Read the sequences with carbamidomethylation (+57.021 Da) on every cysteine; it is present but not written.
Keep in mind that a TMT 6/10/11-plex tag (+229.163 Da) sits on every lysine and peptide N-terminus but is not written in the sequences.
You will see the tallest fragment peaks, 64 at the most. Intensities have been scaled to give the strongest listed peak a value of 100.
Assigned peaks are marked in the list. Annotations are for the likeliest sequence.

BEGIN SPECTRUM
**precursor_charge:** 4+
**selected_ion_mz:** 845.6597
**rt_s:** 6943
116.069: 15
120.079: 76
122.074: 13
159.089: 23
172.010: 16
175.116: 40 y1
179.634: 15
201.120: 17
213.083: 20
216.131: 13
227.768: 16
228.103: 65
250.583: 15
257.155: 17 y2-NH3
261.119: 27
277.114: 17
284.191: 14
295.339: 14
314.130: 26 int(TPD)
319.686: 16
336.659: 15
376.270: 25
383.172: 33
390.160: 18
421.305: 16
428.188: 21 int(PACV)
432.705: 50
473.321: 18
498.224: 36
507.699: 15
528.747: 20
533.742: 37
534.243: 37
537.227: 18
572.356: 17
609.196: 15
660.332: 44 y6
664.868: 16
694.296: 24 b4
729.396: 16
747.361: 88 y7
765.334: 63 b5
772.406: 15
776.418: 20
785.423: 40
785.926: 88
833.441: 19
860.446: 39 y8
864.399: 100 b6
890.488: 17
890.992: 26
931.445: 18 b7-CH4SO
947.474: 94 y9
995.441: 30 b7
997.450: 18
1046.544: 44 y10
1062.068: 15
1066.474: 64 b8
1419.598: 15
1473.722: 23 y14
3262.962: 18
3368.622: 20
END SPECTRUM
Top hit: M[Oxidation]GMEAVMALLEATPDTPACVVSLSGNQSVR, 50%; alternatively MGM[Oxidation]EAVMALLEATPDTPACVVSLSGNQSVR, 40%
Too few site-determining ions to place the modification firmly.
Measured neutral mass: 3378.610 Da

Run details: organism=Mus musculus. Sample conditions: run type: fraction series; material: striatum; mixed conditions: vehicle + L-dopa and sitagliptin + L-dopa; fraction: fraction 11. The digest was prepared with trypsin. Measured on Orbitrap Exploris 240 (HCD).